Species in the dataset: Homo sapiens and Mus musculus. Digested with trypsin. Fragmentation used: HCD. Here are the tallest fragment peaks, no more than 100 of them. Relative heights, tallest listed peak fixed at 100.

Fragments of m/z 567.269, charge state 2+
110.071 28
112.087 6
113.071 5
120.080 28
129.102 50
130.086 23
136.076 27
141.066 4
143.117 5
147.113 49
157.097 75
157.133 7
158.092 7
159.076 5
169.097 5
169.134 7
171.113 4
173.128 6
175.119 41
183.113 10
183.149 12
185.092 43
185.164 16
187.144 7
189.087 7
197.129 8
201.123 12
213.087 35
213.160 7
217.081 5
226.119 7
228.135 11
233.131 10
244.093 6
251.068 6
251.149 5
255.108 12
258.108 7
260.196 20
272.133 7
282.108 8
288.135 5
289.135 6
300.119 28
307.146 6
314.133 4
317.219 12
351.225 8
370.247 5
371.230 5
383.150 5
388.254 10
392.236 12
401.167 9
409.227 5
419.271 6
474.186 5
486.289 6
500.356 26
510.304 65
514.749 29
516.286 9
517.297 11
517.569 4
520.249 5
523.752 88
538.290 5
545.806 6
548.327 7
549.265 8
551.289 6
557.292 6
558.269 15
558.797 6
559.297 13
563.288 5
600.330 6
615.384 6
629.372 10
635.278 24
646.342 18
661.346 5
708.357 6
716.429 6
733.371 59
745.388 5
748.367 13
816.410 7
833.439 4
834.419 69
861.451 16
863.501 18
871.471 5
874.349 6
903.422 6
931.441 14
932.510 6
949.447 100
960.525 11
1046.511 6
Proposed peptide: SPDTSEEQIK, firm, 99%
PTMs: none
Theoretical neutral mass: 1132.5248 Da
Explained intensity: 53%
Bond coverage: 9 of 9
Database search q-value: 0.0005
Identified fragments: 949.447 is y8; 523.752 is y9++; 157.097 is a2; 834.419 is y7; 733.371 is y6; 129.102 is y1-H2O; 147.113 is y1; 185.092 is b2; 213.087 is internal-PD; 514.749 is y9-H2O++; 300.119 is b3; 130.086 is y1-NH3; 260.196 is y2; 646.342 is y5; 558.269 is p-H2O++; 931.441 is y8-H2O; 517.297 is y4; 388.254 is y3; 401.167 is b4; 282.108 is b3-H2O; 816.410 is y7-H2O; 189.087 is internal-TS; 258.108 is internal-EQ; 874.349 is b8; 370.247 is y3-H2O; 371.230 is y3-NH3; 474.186 is internal-SEEQ; 217.081 is internal-DT; 314.133 is internal-PDT